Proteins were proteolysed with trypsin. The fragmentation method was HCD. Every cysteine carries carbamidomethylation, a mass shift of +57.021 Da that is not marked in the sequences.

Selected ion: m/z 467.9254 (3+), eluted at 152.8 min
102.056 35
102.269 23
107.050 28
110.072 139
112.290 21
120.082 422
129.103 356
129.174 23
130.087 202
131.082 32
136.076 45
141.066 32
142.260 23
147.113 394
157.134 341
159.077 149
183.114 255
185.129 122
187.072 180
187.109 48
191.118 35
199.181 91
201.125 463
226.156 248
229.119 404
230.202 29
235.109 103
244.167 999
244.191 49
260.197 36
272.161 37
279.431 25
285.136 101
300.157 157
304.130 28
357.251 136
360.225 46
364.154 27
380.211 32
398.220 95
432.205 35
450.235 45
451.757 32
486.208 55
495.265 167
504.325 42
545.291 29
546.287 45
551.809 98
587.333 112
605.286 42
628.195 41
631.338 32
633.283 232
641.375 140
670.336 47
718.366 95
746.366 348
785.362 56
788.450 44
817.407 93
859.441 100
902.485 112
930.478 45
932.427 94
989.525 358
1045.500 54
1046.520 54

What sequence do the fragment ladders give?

Since the precursor at m/z 467.9254 has charge 3+, its neutral mass is 1400.754 Da.

y series, read from the C-terminus, starting from water plus a proton (19.018):
y1 147.113: +128.095 = K
y2 244.167: +97.054 = P
y3 357.251: +113.084 = L/I
y4 504.325: +147.074 = F
y5 641.375: +137.050 = H
y6 788.450: +147.075 = F
y7 902.485: +114.035 = N
y8 989.525: +87.040 = S
Beyond the last y ion, up to the whole peptide (MH+): 412.24 = residues not identified by this step

The b-ion series, read from the N-terminus, with a start of 1.007 (one proton):
b2 229.119: +228.112 = tentatively D + L/I, or E + V, or M + P, order unknown
b3 300.157: +71.038 = A

The complement of y 989.525 lies 113.09 from b 300.157: L/I

Result: [gap 228.112]ALSNFHFLPK, incomplete where a mass is shown. Read L as L or I.

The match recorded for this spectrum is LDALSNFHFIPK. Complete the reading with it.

- LD: calculated 228.111, observed 228.112
Its calculated mass is 1400.745 Da, and the precursor gives 1400.754.

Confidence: secure
Peak identities: 147.113 [y1 +K]; 244.167 [y2 +P]; 357.251 [y3 +I]; 504.325 [y4 +F]; 641.375 [y5 +H]; 788.450 [y6 +F]; 902.485 [y7 +N]; 989.525 [y8 +S]; 495.265 [y8^2+]; 551.809 [y9^2+ +L]; 587.333 [y10^2+ +A]; 229.119 [b2 +LD]; 300.157 [b3 +A]; 129.103 [y1-H2O]; 130.087 [y1-NH3]; 226.156 [y2-H2O]; 201.125 [a2]; 272.161 [a3]; 157.134 [internal AL-CO]; 159.077 [internal DA-CO]; 185.129 [internal AL]; 187.072 [internal DA]; 285.136 [internal FH]; 398.220 [internal HFI]; 432.205 [internal FHF]; 545.291 [internal FHFI]; 110.072 [Imm-H]; 120.082 [Imm-F]